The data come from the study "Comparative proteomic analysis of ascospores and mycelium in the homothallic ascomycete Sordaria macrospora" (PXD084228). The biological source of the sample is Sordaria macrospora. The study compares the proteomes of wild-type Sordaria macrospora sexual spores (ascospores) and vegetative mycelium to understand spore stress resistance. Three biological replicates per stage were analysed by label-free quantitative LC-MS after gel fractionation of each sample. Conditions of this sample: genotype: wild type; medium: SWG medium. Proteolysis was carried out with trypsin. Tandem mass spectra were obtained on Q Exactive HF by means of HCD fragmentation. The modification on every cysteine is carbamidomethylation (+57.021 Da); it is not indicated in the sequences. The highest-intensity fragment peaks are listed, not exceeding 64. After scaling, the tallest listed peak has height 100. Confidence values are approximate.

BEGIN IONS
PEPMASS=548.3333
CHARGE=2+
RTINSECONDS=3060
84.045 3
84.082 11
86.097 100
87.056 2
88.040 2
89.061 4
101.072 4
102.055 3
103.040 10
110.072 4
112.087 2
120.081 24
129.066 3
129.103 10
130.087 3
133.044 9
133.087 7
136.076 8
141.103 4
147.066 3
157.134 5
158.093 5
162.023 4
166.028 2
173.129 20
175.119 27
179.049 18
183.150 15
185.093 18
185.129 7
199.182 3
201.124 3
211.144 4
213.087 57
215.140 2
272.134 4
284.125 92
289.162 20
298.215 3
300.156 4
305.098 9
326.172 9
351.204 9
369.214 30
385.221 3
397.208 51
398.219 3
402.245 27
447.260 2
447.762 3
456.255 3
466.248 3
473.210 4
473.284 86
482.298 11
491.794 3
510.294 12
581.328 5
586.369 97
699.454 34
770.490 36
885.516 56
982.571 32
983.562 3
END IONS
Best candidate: IPDALIALGGR
Probability: 0.99
Other contenders: none
Mods: none
Formula: C49H86N14O14
Matched intensity: 81%
Backbone bonds with an ion: 9 of 10
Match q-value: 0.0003
Taxon: Sordaria macrospora
Residues whose order the peaks leave open: none
What each peak is: 86.097: imm. L/I, 586.369: y6, 284.125: internal PDA, 473.284: y5, 213.087: internal PD, 885.516: y9, 397.208: b4, 770.490: y8, 699.454: y7, 982.571: y10, 369.214: a4, 175.119: y1, 402.245: y4, 289.162: y3, 185.093: internal PD-CO, 183.150: a2, 510.294: b5, 482.298: a5, 326.172: b3, 185.129: internal AL, 157.134: internal AL-CO, 581.328: internal PDALIA, 158.093: y1-NH3, 272.134: y3-NH3, 300.156: internal DAL, 211.144: b2, 491.794: y10++, 385.221: y4-NH3, 298.215: internal ALI, 456.255: y5-NH3, 88.040: imm. D, 112.087: imm. R-NH3